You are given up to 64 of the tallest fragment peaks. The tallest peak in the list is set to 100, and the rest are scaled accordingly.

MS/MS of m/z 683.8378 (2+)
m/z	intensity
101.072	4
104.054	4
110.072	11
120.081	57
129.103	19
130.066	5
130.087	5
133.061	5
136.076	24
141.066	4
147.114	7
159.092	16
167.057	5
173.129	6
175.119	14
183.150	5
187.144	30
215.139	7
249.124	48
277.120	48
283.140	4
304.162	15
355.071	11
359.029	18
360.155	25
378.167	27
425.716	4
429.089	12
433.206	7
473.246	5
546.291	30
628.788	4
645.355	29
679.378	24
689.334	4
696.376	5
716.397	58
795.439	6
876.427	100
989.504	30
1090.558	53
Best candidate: FETLC[Carbamidomethyl]AVLEER
Reliability: 99%
Modifications: carbamidomethylation on C5; Backbone bonds with an ion: 9 of 10; Source protein: Tripartite motif-containing protein 54 (Trim54, Q9ERP3); Taxon: Mus musculus; Neutral mass: 1365.661 Da
Peak annotations:
101.072	4	unknown
104.054	4	unknown
110.072	11	unknown
120.081	57	immonium F
129.103	19	unknown
130.066	5	unknown
130.087	5	unknown
133.061	5	unknown
136.076	24	unknown
141.066	4	unknown
147.114	7	unknown
159.092	16	unknown
167.057	5	unknown
173.129	6	unknown
175.119	14	y1
183.150	5	unknown
187.144	30	int TL-CO
215.139	7	int TL
249.124	48	a2
277.120	48	b2
283.140	4	unknown
304.162	15	y2
355.071	11	unknown
359.029	18	unknown
360.155	25	b3-H2O
378.167	27	b3
425.716	4	unknown
429.089	12	unknown
433.206	7	y3
473.246	5	b4-H2O
546.291	30	y4
628.788	4	unknown
645.355	29	y5
679.378	24	unknown
689.334	4	unknown
696.376	5	unknown
716.397	58	y6
795.439	6	unknown
876.427	100	y7
989.504	30	y8
1090.558	53	y9

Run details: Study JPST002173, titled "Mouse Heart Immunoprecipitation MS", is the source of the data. Sample organism: Mus musculus. The study asks how the chaperone HSC70 coordinates the COP9 signalosome and SCF ubiquitin ligase activities. Endogenous HSC70 was immunoprecipitated from unstressed mouse heart tissue, with non-specific rabbit IgG as the negative control, and the co-precipitated proteins were identified by mass spectrometry. Heart lysate immunoprecipitated with anti-HSC70 or rabbit IgG on Dynabeads M-280, eluted in urea/deoxycholate buffer, trypsin digested; nano-LC (UltiMate 3000, 102-min gradient) on Q Exactive in data-dependent mode; spectral counting. The protease here was trypsin. Recorded on Q Exactive.